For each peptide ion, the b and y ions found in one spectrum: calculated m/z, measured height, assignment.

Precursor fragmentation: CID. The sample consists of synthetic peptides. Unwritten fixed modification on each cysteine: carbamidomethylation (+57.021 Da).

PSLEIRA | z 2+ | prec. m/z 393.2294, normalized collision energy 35
185.09	33	b2
246.16	6	y2
298.18	7	b3
301.19	2	y5++
348.71	21	b6++
359.24	50	y3
427.22	19	b4
488.28	48	y4
540.30	3	b5
601.37	100	y5
688.40	71	y6

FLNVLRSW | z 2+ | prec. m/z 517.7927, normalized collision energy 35
205.10	7	y1
261.16	32	b2
292.13	16	y2
375.20	23	b3
387.72	4	y6++
444.26	3	y7++
448.23	29	y3
474.27	32	b4
561.31	80	y4
587.36	10	b5
660.38	25	y5
743.46	20	b6
774.43	100	y6
830.49	12	b7
887.51	3	y7

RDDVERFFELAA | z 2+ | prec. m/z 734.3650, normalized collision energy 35
272.14	15	b2
386.19	11	b6++
387.16	47	b3
427.23	2	y7++
459.73	2	b7++
486.23	6	b4
491.75	2	y8++
533.26	6	b8++
541.29	2	y9++
550.29	2	y5
597.78	100	b9++
615.27	37	b5
654.32	51	b10++
656.31	10	y11++
689.84	94	b11++
697.36	6	y6
771.37	6	b6
853.46	29	y7
918.44	2	b7
982.50	7	y8
1065.51	1	b8
1081.57	83	y9
1194.55	1	b9
1196.59	26	y10
1311.62	6	y11

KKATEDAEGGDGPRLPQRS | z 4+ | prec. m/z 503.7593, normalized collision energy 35
328.23	4	b3
337.18	5	b6++
372.70	5	b7++
380.54	1	y11+++
419.53	4	b13+++
423.55	3	y12+++
427.25	3	y7++
429.28	5	b4
437.22	14	b8++
447.23	4	y13+++
455.76	24	y8++
465.73	3	b9++
485.57	2	y14+++
487.26	4	y4
513.28	2	y9++
541.79	7	y10++
551.75	7	b11++
558.32	3	b5
562.27	1	y16+++
570.30	100	y11++
600.35	2	y5
628.79	4	b13++
634.82	21	y12++
670.34	14	y13++
673.35	5	b6
727.85	4	y14++
744.39	3	b7

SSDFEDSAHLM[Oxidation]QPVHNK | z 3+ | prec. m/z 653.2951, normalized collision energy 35
290.10	8	b3
398.21	2	y3
437.17	5	b4
491.76	2	y8++
545.23	1	b10++
560.29	5	y9++
566.21	6	b5
594.34	6	y5
595.81	34	y10++
618.75	2	b11++
639.32	17	y11++
681.24	2	b6
682.77	1	b12++
696.84	47	y12++
722.39	1	y6
731.30	1	b13++
761.36	61	y13++
780.84	2	b14++
834.89	67	y14++
849.36	2	b15++
892.41	100	y15++
906.39	1	b16++
935.92	6	y16++
976.36	1	b9

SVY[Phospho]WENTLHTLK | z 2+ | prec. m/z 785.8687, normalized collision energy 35
260.20	3	y2
356.72	1	y6++
361.24	11	y3
413.74	1	y7++
430.14	35	b3
498.30	14	y4
571.30	3	y9++
605.75	8	b9++
611.39	14	y5
616.22	9	b4
656.27	4	b10++
692.82	100	y10++
712.44	21	y6
742.35	10	y11++
745.26	17	b5
826.48	30	y7
859.30	6	b6
955.52	27	y8
960.35	5	b7
1073.43	4	b8
1141.60	40	y9
1210.49	15	b9
1311.54	3	b10
1384.63	13	y10
1424.62	7	b11

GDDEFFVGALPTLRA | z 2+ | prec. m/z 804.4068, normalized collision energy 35
246.16	2	y2
359.24	1	y3
460.29	1	y4
557.34	100	y5
564.19	5	b5
660.87	1	y12++
670.42	31	y6
711.26	9	b6
741.46	12	y7
759.88	11	b14++
775.90	3	y14++
798.48	27	y8
810.33	1	b7
867.35	5	b8
897.55	23	y9
938.39	19	b9
1044.62	13	y10
1051.47	54	b10
1148.53	1	b11
1191.69	3	y11
1249.57	1	b12
1362.66	4	b13

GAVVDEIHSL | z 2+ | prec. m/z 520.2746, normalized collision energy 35
219.13	8	y2
228.13	22	b3
299.66	9	y5++
327.20	19	b4
356.19	19	y3
357.18	5	y6++
406.71	6	y7++
411.21	2	b8++
442.23	14	b5
454.73	50	b9++
456.25	36	y8++
469.28	34	y4
491.76	34	y9++
571.27	41	b6
598.32	13	y5
684.36	24	b7
713.35	100	y6
812.41	56	y7
821.42	7	b8
908.45	5	b9
911.48	5	y8

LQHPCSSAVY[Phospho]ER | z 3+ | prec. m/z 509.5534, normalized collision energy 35
175.12	7	y1
242.15	4	b2
274.10	6	y3++
304.16	10	y2
318.65	4	b5++
323.63	42	y4++
359.15	28	y5++
362.17	6	b6++
379.21	22	b3
402.67	8	y6++
405.68	20	b7++
441.20	58	b8++
446.18	7	y7++
476.26	17	b4
490.73	73	b9++
526.20	1	y8++
547.19	100	y3
574.73	45	y9++
612.25	5	b10++
636.29	7	b5
643.26	14	y10++
646.26	71	y4
676.77	6	b11++
707.28	6	y11++
717.30	31	y5
723.32	7	b6
804.33	7	y6
810.36	13	b7
881.39	29	b8
891.36	2	y7
980.46	2	b9

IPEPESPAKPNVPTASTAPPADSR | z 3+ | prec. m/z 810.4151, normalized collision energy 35
262.15	14	y2
321.66	5	y6++
340.19	7	b3
357.18	1	y7++
486.74	1	y10++
545.27	4	y5
566.28	5	b5
580.80	2	b11++
585.79	17	y12++
630.34	8	b12++
635.33	5	y13++
642.32	100	y6
653.31	10	b6
678.86	3	b13++
713.36	25	y7
729.39	5	b14++
740.87	10	y15++
750.37	3	b7
764.90	12	b15++
814.41	3	y8
821.40	7	b8
840.44	3	y17++
858.94	9	b17++
888.97	6	y18++
894.46	39	b18++
901.44	22	y9
932.48	12	y19++
942.99	1	b19++
949.50	12	b9
972.47	10	y10
997.00	1	y20++
1027.03	2	b21++
1045.53	60	y21++
1046.55	22	b10
1073.52	6	y11
1084.55	32	b22++
1110.05	14	y22++
1158.58	2	y23++
1160.59	2	b11
1170.57	40	y12
1259.66	18	b12
1480.74	2	y15
1787.92	3	b18

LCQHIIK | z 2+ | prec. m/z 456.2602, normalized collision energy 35
147.11	15	y1
260.20	25	y2
274.12	31	b2
326.67	1	b5++
373.28	16	y3
383.21	1	b6++
399.72	66	y6++
402.18	6	b3
510.34	28	y4
539.24	15	b4
638.40	100	y5
652.32	43	b5
765.41	63	b6
798.43	30	y6

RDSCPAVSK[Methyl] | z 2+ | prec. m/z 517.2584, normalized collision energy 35
161.13	19	y1
248.16	63	y2
260.10	2	b4++
272.14	33	b2
308.63	17	b5++
344.15	9	b6++
347.23	17	y3
359.17	11	b3
393.68	6	b7++
418.27	6	y4
437.20	9	b8++
439.21	18	y8++
616.25	6	b5
675.35	13	y6
687.29	58	b6
762.38	60	y7
786.36	100	b7
873.39	54	b8
877.41	22	y8

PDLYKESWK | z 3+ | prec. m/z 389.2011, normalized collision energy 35
147.11	14	y1
167.10	2	y2++
213.09	32	b2
275.14	7	y4++
309.17	5	b5++
326.17	38	b3
333.19	10	y2
339.18	9	y5++
373.69	21	b6++
417.21	2	b7++
420.22	51	y3
477.26	80	y7++
489.23	22	b4
510.25	7	b8++
534.77	100	y8++
549.27	49	y4
617.33	7	b5
677.36	12	y5
746.37	1	b6
833.40	1	b7
840.43	7	y6